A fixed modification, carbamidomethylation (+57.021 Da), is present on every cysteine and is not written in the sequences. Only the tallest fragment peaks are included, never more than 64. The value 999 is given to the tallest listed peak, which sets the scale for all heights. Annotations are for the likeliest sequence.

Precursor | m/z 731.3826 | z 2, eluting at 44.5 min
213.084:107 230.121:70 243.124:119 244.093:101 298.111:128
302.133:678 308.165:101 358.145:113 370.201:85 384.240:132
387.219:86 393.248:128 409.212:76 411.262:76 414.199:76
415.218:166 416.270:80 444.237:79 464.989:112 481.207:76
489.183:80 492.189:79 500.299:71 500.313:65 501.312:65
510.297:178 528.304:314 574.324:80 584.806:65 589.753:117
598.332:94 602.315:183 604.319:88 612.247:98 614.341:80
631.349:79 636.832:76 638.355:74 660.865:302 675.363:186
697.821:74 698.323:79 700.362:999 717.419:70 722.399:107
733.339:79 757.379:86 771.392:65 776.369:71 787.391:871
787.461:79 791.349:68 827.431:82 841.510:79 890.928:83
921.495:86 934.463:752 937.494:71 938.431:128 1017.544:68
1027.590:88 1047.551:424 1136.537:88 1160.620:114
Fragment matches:
700.362 y6
787.391 y7
934.463 y8
1047.551 y9
1160.620 y10
302.133 b3
415.218 b4
528.304 b5
675.363 b6
636.832 y11-17^2
510.297 b5-18
Assignment: TAEILFSPEALDR, probable, 90%
Chemical formula: C65H104N16O22; Calculated mass: 1460.7511 Da; Precursor mass error: -0.3 ppm; Matched intensity: 49%; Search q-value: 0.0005; Species: Caulobacter vibrioides; Observed mass: 1460.751 Da; Peptide ends: one end was not made by the enzyme

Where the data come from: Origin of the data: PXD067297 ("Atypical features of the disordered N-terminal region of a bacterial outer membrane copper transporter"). Organism: Caulobacter vibrioides NA1000. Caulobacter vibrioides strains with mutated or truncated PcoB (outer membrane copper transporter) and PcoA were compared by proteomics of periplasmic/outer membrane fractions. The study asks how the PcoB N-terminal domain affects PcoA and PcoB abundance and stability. Sample conditions: strain: NA1000; medium: PYE. The enzyme used for digestion was trypsin. Instrument for these spectra: timsTOF Pro.